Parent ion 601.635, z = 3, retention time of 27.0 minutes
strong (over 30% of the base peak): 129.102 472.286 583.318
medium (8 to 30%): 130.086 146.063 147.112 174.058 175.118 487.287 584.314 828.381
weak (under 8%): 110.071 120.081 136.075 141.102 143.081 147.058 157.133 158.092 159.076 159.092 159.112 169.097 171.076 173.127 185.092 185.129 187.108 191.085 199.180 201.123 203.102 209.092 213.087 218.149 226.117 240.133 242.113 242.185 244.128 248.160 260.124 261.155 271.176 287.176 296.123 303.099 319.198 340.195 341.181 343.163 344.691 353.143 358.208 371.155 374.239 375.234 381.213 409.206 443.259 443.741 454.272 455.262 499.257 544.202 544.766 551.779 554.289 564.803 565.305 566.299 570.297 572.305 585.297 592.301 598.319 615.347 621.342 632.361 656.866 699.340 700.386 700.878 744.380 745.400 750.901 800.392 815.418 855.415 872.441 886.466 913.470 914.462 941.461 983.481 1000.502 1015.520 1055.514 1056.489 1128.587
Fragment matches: {"129.102": "y1-H2O", "147.112": "y1", "487.287": "y5", "146.063": "a1", "174.058": "b1", "130.086": "y1-NH3", "700.386": "y13++", "248.160": "y2", "565.305": "y10++ M+1", "226.117": "int(AAT-H2O)", "1000.502": "y9", "564.803": "y10++", "303.099": "b2", "983.481": "y9-NH3", "319.198": "y3", "621.342": "y11++", "1128.587": "y10", "872.441": "y8", "744.380": "y7", "598.319": "y6-NH3", "244.128": "int(AAT)", "656.866": "y12++", "815.418": "y15++", "750.901": "y14++", "341.181": "int(PAAT)", "855.415": "y8-NH3", "187.108": "y4-NH3++", "242.113": "int(TSA-H2O)", "544.202": "b5-H2O", "240.133": "int(PAA)", "260.124": "int(TSA)", "615.347": "y6"}
Rank 1: (+42.01)-METSALKQQEQPAATK (99%)
Modified residues: acetylation on the N-terminus; Formula: C75H127N21O28S; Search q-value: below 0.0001; From protein: Replication factor C subunit 5 (RFC5, P40937); Protein positions: 1-16; Taxon: Homo sapiens; Neutral mass: 1801.883 Da; Order not shown by the fragments: P12-A13

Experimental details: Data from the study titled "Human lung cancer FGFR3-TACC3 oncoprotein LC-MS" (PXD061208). Sample from Homo sapiens. Sample details: strain: A549; material: cell lysate immunoprecipitate; genotype: FGFR3 overexpression; extract: anti-FLAG immunoprecipitation. The sample was digested using trypsin. Data were collected with HCD fragmentation on Orbitrap Exploris 480.